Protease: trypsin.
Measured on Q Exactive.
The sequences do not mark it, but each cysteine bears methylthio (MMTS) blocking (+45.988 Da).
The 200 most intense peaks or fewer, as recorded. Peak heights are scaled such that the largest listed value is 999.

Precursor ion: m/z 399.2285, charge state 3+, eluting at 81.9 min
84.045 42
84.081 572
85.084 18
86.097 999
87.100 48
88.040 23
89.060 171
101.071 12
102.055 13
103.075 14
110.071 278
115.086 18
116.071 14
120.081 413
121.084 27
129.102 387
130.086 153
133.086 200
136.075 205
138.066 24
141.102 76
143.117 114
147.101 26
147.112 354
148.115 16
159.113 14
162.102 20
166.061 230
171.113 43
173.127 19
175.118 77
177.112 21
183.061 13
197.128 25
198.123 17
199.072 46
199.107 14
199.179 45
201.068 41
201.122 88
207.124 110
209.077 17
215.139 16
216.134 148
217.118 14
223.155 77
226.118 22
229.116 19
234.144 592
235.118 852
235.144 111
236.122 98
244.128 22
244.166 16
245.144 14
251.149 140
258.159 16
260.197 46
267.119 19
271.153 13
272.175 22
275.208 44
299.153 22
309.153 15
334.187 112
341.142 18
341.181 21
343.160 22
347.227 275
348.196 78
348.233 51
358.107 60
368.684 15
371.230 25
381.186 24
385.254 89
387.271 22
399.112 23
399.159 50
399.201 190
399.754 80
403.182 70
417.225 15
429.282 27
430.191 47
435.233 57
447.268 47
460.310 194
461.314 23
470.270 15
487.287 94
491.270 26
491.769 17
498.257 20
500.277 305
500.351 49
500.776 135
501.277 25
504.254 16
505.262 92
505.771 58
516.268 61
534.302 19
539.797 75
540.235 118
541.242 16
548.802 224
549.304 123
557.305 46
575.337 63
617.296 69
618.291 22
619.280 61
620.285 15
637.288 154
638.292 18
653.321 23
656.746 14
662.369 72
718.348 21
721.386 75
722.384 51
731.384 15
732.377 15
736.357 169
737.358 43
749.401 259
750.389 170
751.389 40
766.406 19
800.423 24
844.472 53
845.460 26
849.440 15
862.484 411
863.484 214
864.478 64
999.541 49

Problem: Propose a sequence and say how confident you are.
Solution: VPHLSSDLLSK
Certainty: secure

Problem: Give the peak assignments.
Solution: 84.081: Imm-K-NH3; 85.084: Imm-K-NH3 isotope; 86.097: Imm-L/I; 87.100: Imm-L/I isotope; 88.040: Imm-D; 110.071: Imm-H; 129.102: y1-H2O; 130.086: y1-NH3; 147.112: y1; 148.115: y1 isotope; 173.127: internal LS-CO; 197.128: b2; 201.122: internal LS; 207.124: internal PH-CO; 216.134: y2-H2O; 217.118: y2-NH3; 223.155: internal HL-CO; 229.116: internal DL; 234.144: y2; 235.118: internal PH; 236.122: internal PH isotope; 251.149: internal HL; 334.187: b3; 347.227: y3; 348.233: y3 isotope; 368.684: b7++; 403.182: internal LSSD; 435.233: internal PHLS; 447.268: b4; 460.310: y4; 461.314: y4 isotope; 491.270: y9-H2O++; 491.769: y9-H2O++ isotope; 500.277: y9++; 500.776: y9++ isotope; 501.277: y9++ 2nd isotope; 534.302: b5; 539.797: y10-H2O++; 548.802: y10++; 549.304: y10++ isotope; 575.337: y5; 637.288: internal PHLSSD; 638.292: internal PHLSSD isotope; 662.369: y6; 718.348: b7-H2O; 731.384: y7-H2O; 732.377: y7-NH3; 736.357: b7; 737.358: b7 isotope; 749.401: y7; 844.472: y8-H2O; 845.460: y8-NH3; 849.440: b8; 862.484: y8; 863.484: y8 isotope; 999.541: y9

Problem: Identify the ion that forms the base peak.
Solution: mz=86.097; ion=Imm-L/I; description=the immonium ion of leucine or isoleucine

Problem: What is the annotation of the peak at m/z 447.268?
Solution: What appears at m/z 447.268 is b4, namely the first 4 residues (VPHL), charge 1+.